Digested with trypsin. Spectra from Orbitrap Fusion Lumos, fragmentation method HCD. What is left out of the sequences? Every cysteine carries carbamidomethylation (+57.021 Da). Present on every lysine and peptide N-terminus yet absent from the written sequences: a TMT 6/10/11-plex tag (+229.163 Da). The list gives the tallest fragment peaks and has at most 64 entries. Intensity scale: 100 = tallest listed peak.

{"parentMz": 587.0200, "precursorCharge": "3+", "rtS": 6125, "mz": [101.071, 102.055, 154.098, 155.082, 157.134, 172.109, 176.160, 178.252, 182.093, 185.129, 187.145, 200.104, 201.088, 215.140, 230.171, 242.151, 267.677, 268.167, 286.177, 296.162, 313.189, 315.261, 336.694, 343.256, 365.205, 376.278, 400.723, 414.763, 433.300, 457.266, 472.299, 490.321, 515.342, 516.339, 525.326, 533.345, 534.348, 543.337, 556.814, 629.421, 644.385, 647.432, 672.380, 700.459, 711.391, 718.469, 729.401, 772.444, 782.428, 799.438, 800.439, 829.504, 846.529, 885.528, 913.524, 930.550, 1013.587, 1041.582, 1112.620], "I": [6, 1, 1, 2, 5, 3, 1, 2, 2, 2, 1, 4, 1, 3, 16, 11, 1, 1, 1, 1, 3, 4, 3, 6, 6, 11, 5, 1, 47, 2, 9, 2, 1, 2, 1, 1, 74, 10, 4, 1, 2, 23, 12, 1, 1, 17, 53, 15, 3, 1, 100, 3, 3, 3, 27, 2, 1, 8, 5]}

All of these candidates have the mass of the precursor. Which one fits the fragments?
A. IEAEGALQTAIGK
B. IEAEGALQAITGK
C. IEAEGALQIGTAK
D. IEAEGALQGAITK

B. Matches among the b and y ions: 13 for A, 17 for B, 12 for C and 12 for D.

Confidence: 99%
Matched peaks: 800.439: b6 | 534.348: y3 | 729.401: b5 | 433.300: y2 | 913.524: b7 | 647.432: y4 | 718.469: y5 | 230.171: tag ion | 772.444: a6 | 672.380: b4 | 242.151: internal-LQ | 376.278: y1 | 543.337: b3 | 472.299: b2 | 1041.582: b8 | 101.071: immonium Q | 343.256: b1 | 1112.620: b9 | 157.134: internal-AL-CO | 315.261: a1 | 200.104: internal-QA | 846.529: y6 | 885.528: a7 | 172.109: internal-QA-CO | 313.189: internal-ALQ | 782.428: b6-H2O | 215.140: internal-IT | 829.504: y6-NH3 | 644.385: y11++ | 516.339: y3-H2O | 185.129: internal-AL | 102.055: immonium E | 201.088: internal-EA | 700.459: y5-H2O | 268.167: internal-AIT-H2O | 515.342: a3 | 525.326: b3-H2O | 286.177: internal-AIT | 629.421: y4-H2O | 1013.587: a8 | 711.391: b5-H2O | 414.763: y6-H2O++ | 267.677: y3++ | 187.145: internal-IT-CO